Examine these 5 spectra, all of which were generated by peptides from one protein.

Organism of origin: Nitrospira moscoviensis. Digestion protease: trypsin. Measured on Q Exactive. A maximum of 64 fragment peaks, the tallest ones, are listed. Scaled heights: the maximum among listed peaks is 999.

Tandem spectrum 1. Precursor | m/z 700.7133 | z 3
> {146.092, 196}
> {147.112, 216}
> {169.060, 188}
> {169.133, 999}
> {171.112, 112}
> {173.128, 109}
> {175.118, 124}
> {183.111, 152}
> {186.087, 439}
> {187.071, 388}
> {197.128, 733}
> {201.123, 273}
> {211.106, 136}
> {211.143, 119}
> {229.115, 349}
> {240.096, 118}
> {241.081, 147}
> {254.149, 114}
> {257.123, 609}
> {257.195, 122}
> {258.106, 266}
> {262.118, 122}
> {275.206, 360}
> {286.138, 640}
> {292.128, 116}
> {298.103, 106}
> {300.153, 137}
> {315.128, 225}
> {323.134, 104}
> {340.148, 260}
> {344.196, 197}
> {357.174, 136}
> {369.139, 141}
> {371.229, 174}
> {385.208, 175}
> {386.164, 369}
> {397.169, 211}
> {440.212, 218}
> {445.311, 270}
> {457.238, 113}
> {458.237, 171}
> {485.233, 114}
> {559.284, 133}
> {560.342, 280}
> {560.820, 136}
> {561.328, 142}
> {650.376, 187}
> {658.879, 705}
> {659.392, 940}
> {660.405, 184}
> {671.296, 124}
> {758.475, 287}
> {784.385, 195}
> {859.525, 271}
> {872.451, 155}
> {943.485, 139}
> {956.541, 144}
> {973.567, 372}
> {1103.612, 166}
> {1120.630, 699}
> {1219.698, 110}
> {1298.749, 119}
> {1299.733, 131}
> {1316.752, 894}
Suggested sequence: AGQEVEGIPVFNTVVDAVKK (confidence 99%)
What each peak is: 147.112 -> y1; 169.060 -> internal EG-H2O; 169.133 -> internal PV-CO; 171.112 -> internal GI; 173.128 -> internal TV-CO; 183.111 -> internal TV-H2O; 186.087 -> internal GQ; 187.071 -> internal EG; 197.128 -> internal PV; 201.123 -> internal TV; 211.143 -> internal IP; 240.096 -> b3-NH3; 257.123 -> b3; 257.195 -> y2-H2O; 258.106 -> internal QE; 262.118 -> internal FN; 275.206 -> y2; 286.138 -> internal VEG; 300.153 -> internal EGI; 315.128 -> internal GQE; 344.196 -> internal PVF; 357.174 -> internal QEV; 369.139 -> b4-NH3; 371.229 -> y7-NH3(2+); 385.208 -> internal VVDA; 386.164 -> b4; 445.311 -> y4; 457.238 -> a5; 458.237 -> internal PVFN; 485.233 -> b5; 559.284 -> internal PVFNT; 560.342 -> y5; 560.820 -> y10(2+); 658.879 -> y12(2+); 671.296 -> b7; 758.475 -> y7; 784.385 -> b8; 859.525 -> y8; 956.541 -> y9-NH3; 973.567 -> y9; 1103.612 -> y10-NH3; 1120.630 -> y10; 1219.698 -> y11; 1298.749 -> y12-H2O; 1299.733 -> y12-NH3; 1316.752 -> y12

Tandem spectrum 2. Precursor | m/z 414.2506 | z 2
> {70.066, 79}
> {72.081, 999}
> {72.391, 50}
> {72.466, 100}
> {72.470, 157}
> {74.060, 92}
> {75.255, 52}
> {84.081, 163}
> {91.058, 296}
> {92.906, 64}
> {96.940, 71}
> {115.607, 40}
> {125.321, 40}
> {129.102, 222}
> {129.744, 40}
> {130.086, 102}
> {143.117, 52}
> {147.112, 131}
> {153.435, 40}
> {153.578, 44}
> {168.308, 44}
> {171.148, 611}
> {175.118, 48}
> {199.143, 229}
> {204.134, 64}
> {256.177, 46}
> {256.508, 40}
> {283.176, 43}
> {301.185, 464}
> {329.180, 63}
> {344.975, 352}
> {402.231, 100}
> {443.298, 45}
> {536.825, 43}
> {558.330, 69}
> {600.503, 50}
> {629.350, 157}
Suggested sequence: VVAGVTPGK (confidence 99%)
What each peak is: 70.066 -> P immonium; 72.081 -> V immonium; 74.060 -> T immonium; 84.081 -> K-NH3 immonium; 129.102 -> y1-H2O; 130.086 -> y1-NH3; 147.112 -> y1; 171.148 -> a2; 199.143 -> b2; 204.134 -> y2; 283.176 -> y3-H2O; 301.185 -> y3; 329.180 -> internal AGVT; 402.231 -> y4

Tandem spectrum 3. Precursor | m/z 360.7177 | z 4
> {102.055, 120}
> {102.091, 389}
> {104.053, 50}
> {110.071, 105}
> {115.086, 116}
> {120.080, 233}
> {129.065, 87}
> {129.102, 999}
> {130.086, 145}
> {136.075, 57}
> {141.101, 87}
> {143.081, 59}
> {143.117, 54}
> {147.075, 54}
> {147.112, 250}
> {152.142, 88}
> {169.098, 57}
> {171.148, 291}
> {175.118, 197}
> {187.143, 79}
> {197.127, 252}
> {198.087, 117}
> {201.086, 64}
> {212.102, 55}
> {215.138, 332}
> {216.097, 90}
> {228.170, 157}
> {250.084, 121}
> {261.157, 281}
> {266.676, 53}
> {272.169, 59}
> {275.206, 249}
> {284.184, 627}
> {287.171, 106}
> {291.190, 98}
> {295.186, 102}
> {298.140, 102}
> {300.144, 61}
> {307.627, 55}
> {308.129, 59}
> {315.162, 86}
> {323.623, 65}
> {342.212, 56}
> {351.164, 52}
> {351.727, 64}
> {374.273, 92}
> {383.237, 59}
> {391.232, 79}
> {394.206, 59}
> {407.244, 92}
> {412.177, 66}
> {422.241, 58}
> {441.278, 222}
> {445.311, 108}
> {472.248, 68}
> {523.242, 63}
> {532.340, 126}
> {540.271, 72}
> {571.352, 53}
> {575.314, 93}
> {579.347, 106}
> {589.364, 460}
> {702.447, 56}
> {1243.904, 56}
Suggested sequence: VVKNPAEIGSAVKK (confidence 99%)
What each peak is: 102.055 -> E immonium; 129.102 -> y1-H2O; 130.086 -> y1-NH3; 147.112 -> y1; 171.148 -> a2; 197.127 -> y6(3+); 198.087 -> internal GSA-H2O; 216.097 -> internal GSA; 261.157 -> b5-NH3(2+); 266.676 -> y5(2+); 275.206 -> y2; 295.186 -> y6(2+); 298.140 -> internal PAE; 315.162 -> internal GSAV; 342.212 -> internal VKN; 351.727 -> y7(2+); 374.273 -> y3; 407.244 -> y8-H2O(2+); 412.177 -> internal NPAE; 441.278 -> b4; 445.311 -> y4; 532.340 -> y5; 571.352 -> y6-H2O; 589.364 -> y6; 702.447 -> y7

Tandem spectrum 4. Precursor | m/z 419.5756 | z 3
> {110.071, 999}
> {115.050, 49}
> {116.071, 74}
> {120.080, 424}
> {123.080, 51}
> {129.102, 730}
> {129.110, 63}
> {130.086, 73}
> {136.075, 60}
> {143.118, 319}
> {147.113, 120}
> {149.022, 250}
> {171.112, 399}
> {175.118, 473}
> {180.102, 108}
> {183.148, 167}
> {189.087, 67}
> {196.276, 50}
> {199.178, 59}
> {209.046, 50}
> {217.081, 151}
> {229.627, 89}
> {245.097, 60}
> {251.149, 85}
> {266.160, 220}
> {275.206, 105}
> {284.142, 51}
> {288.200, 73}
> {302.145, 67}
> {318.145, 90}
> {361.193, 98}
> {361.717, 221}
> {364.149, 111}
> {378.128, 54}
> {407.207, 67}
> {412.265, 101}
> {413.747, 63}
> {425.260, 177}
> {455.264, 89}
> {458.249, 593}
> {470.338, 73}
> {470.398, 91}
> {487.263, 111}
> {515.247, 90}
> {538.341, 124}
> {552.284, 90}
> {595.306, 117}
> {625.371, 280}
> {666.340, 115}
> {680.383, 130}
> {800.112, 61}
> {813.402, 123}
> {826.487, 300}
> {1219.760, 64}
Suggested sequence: IGIM(ox)PGFIHKK (confidence 99%)
What each peak is: 110.071 -> H immonium; 120.080 -> F immonium; 129.102 -> y1-H2O; 130.086 -> y1-NH3; 143.118 -> a2; 147.113 -> y1; 171.112 -> b2; 275.206 -> y2; 318.145 -> internal GIM(ox); 412.265 -> y3; 413.747 -> y7(2+); 455.264 -> y8-CH4SO(2+); 487.263 -> y8(2+); 680.383 -> internal PGFIHK; 826.487 -> y7

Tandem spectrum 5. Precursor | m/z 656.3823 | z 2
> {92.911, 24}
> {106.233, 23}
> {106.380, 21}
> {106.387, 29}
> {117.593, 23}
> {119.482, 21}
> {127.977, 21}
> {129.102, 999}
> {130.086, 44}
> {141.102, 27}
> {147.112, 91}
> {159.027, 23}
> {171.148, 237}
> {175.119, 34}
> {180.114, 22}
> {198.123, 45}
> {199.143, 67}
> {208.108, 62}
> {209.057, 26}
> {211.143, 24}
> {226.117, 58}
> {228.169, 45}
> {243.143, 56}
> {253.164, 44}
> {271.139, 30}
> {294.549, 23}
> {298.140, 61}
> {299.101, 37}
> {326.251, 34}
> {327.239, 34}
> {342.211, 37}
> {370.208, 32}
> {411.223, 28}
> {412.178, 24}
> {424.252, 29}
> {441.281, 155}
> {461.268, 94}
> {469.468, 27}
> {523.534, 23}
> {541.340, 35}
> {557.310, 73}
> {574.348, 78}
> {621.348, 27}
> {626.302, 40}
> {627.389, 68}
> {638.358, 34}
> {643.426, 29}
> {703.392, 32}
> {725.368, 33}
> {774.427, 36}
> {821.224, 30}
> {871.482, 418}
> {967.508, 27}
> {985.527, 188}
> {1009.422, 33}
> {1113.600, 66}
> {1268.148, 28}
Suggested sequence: VVKNPAEIGSAVK (confidence 99%)
What each peak is: 129.102 -> y1-H2O; 130.086 -> y1-NH3; 147.112 -> y1; 171.148 -> a2; 199.143 -> b2; 228.169 -> y2-H2O; 298.140 -> internal PAE; 327.239 -> b3; 342.211 -> internal VKN; 411.223 -> internal PAEI; 412.178 -> internal NPAE; 424.252 -> b4-NH3; 441.281 -> b4; 461.268 -> y5; 557.310 -> y11(2+); 574.348 -> y6; 703.392 -> y7; 774.427 -> y8; 871.482 -> y9; 967.508 -> y10-H2O; 985.527 -> y10; 1113.600 -> y11

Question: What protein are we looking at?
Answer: Succinate--CoA ligase [ADP-forming] subunit alpha (sucD, A0A0K2G850).

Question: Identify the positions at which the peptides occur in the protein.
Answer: VVAGVTPGK (35-43), AGQEVEGIPVFNTVVDAVKK (44-63), IGIMPGFIHKK (135-145), VVKNPAEIGSAVK (273-285), VVKNPAEIGSAVKK (273-286).

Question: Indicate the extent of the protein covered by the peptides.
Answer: Residue count: 54 covered of 290 total (19%).